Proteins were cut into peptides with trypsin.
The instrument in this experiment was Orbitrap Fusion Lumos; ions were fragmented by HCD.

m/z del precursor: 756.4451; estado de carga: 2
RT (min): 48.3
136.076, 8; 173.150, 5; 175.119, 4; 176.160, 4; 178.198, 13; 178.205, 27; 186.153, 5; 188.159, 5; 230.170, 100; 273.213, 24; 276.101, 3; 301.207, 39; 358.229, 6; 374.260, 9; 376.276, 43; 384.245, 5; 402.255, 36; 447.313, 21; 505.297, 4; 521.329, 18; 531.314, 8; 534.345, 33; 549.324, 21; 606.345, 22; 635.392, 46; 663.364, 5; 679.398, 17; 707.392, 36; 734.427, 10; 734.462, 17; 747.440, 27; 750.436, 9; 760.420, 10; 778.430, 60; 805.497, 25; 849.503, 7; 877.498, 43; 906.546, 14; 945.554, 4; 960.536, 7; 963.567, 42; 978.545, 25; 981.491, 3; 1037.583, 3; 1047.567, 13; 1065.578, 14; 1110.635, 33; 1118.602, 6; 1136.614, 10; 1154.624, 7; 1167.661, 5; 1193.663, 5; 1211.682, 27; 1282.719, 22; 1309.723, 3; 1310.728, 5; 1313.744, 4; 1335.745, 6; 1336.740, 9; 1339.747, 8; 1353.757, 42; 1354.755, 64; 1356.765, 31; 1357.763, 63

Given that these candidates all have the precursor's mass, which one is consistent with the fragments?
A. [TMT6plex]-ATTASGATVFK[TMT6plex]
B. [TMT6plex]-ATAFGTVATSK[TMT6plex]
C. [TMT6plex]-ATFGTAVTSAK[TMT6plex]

Option C. Match counts for b and y ions: 8 for A, 11 for B and 20 for C.

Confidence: very strong, 99%
Peak identities:
ion	m/z
tag ion	230.170
a1	273.213
b1	301.207
a2	374.260
y1	376.276
b2-H2O	384.245
b2	402.255
y2	447.313
a3	521.329
b3-H2O	531.314
y3	534.345
b3	549.324
b4	606.345
y4	635.392
a5	679.398
b5	707.392
y5	734.462
p-H2O²⁺	747.440
a6	750.436
b6-H2O	760.420
b6	778.430
y6	805.497
a7	849.503
b7	877.498
y7	906.546
y8-H2O	945.554
b8-H2O	960.536
y8	963.567
b8	978.545
a9	1037.583
b9-H2O	1047.567
b9	1065.578
y9	1110.635
b10-H2O	1118.602
b10	1136.614
y10-H2O	1193.663
y10	1211.682